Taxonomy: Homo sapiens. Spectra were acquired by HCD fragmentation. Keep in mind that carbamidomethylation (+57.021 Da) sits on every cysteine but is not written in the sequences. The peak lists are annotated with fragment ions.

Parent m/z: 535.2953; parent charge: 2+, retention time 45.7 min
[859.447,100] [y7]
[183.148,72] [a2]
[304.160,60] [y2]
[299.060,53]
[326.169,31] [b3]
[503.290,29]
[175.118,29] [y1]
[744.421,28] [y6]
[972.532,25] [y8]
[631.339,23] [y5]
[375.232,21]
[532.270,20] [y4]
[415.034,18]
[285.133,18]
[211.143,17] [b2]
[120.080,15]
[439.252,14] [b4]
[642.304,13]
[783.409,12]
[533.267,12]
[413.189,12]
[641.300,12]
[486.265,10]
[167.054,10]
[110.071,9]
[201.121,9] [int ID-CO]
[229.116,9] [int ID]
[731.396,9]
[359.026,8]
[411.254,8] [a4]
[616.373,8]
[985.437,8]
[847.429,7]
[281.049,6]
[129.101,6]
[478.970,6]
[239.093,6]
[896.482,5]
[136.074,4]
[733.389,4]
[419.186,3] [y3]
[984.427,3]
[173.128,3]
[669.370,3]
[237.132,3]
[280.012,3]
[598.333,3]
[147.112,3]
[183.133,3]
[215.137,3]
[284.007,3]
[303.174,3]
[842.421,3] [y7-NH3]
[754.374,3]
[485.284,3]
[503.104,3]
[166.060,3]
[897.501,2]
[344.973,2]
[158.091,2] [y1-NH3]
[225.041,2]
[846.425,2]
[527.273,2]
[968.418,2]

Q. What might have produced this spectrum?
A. PIDLVIDER, 0.99

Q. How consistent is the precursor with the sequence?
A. Against the calculated m/z of 535.2980, the error is -5.1 ppm.

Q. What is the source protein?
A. Homeobox protein Meis2 (MEIS2, O14770), residues 184 to 192.